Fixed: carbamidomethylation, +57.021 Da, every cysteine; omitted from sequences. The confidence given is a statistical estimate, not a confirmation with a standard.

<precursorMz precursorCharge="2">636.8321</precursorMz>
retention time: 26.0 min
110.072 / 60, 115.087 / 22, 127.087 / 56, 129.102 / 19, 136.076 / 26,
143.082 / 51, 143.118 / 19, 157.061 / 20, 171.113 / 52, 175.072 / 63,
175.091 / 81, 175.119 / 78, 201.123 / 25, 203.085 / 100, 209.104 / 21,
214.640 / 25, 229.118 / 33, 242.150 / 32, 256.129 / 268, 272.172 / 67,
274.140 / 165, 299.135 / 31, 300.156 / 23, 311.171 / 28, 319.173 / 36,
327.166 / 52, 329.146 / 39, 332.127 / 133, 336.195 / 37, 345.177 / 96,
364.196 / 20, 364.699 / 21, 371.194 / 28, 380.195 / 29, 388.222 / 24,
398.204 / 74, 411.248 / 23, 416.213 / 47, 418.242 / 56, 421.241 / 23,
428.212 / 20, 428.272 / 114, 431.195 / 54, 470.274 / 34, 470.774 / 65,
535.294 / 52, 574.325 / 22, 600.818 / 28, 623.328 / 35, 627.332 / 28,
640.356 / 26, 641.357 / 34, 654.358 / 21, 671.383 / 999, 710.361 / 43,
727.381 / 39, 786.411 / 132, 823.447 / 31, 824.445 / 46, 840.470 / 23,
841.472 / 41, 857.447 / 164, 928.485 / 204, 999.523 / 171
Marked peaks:
| m/z | ion |
|---|---|
| 175.119 | y1 +R |
| 319.173 | y3 +SG |
| 418.242 | y4 +V |
| 574.325 | y6 +GV |
| 671.383 | y7 +P |
| 336.195 | y7++ |
| 786.411 | y8 +D |
| 857.447 | y9 +A |
| 928.485 | y10 +A |
| 999.523 | y11 +A |
| 175.072 | b2 +SS |
| 274.140 | b3 +V |
| 345.177 | b4 +A |
| 416.213 | b5 +A |
| 654.358 | y7-NH3 |
| 157.061 | b2-H2O |
| 256.129 | b3-H2O |
| 327.166 | b4-H2O |
| 398.204 | b5-H2O |
| 388.222 | a5 |
| 115.087 | internal AA-CO |
| 143.082 | internal AA |
| 143.118 | internal VA-CO |
| 171.113 | internal VA |
| 242.150 | internal VAA |
| 329.146 | internal AAAD |
Possible sequences: {"SSVAAADPGVVSGR": 0.99}
Cleavages seen: 10 of 13; Organism: Frankia alni; Neutral mass: 1271.650 Da; Stretches of unproven order: G9-V10, S12-G13
Looks chimeric with: AMEVLSPDRPR (2+), giving b2 203.085, y2 272.172, b3 332.127, y3 428.272, b4 431.195, y5 640.356, y6 727.381, y7 840.470

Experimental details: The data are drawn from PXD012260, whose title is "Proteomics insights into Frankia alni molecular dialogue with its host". This one is from Frankia alni ACN14a. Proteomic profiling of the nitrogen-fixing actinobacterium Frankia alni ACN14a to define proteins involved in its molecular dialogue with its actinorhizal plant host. Conditions of this sample: strain: ACN14a. enzyme=trypsin. Measurements were performed with Q Exactive as the instrument.